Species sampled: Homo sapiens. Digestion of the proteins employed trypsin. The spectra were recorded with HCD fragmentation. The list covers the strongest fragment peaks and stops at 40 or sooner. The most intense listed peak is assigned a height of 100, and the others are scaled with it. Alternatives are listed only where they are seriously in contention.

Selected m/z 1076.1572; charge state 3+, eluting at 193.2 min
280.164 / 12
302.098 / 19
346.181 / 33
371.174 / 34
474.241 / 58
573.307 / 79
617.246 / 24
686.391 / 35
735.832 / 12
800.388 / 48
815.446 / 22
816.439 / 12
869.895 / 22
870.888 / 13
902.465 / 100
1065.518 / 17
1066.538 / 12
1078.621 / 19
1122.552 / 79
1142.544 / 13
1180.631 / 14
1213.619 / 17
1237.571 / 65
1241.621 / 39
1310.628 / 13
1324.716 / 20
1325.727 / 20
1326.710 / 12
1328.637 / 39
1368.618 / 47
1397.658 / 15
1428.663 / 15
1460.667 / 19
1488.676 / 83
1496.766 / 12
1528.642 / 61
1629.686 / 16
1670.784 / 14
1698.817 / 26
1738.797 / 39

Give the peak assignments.
y3 +NGR 346.181; y4 +Q 474.241; y5 +V 573.307; y6 +I 686.391; y7 +E 815.446; y8 +S 902.465; y9 +Y 1065.518; y10 +G 1122.552; y11 +D 1237.571; y12 +M 1368.618; y13 +C(cam) 1528.642; y15 +PI 1738.797; y15 2+ 869.895; b3 +DEG 302.098; b8 800.388; b12 1142.544; b13 +V 1241.621; b14 +S 1328.637; b15 +C(cam) 1488.676; b17 +PI 1698.817; b14-H2O 1310.628; b15-H2O 2+ 735.832; a13 1213.619; a15 1460.667; int. C(cam)PI 371.174

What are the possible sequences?
DEGATGLRPSGTVSC(cam)PIC(cam)MDGYSEIVQNGR (99%)

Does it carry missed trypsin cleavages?
It has none.

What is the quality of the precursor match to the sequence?
Theoretical m/z = 1076.1569, thus error = +0.3 ppm.